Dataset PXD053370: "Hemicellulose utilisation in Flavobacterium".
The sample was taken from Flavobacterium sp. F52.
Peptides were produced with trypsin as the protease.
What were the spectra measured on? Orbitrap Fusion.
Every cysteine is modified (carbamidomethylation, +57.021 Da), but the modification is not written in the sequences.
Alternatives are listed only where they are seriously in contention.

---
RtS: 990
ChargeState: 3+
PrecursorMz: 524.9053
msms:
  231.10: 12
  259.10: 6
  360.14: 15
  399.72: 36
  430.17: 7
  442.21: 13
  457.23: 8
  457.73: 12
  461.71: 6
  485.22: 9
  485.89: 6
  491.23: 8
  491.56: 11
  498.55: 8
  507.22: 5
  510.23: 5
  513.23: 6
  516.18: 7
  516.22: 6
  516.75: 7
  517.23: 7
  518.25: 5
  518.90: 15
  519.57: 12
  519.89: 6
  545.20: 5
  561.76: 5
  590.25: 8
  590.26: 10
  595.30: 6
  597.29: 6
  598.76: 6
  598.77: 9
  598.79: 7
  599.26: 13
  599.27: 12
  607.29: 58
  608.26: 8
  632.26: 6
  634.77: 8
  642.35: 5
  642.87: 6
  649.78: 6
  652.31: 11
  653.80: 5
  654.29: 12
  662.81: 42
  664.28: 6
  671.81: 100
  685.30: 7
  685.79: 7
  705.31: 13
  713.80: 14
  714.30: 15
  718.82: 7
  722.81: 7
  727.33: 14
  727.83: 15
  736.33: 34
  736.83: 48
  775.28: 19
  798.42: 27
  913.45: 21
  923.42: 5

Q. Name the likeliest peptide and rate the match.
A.
#1 TEEYHDFRGYAGK (almost certain, 99%)

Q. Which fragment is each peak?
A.
798.42 y7
399.72 y7^2
913.45 y8
457.23 y8^2
607.29 y10^2
671.81 y11^2
736.33 y12^2
491.23 y12^3
231.10 b2
360.14 b3
775.28 b6
649.78 b10^2
685.30 b11^2
713.80 b12^2
516.75 y9-H2O^2
598.77 y10-NH3^2
662.81 y11-H2O^2
727.33 y12-H2O^2
727.83 y12-NH3^2
518.90 precursor-H2O^3
430.17 internal EYH
545.20 internal EYHD
491.56 y12^3 13C
599.27 y10-NH3^2 13C
714.30 b12^2 13C
736.83 y12^2 13C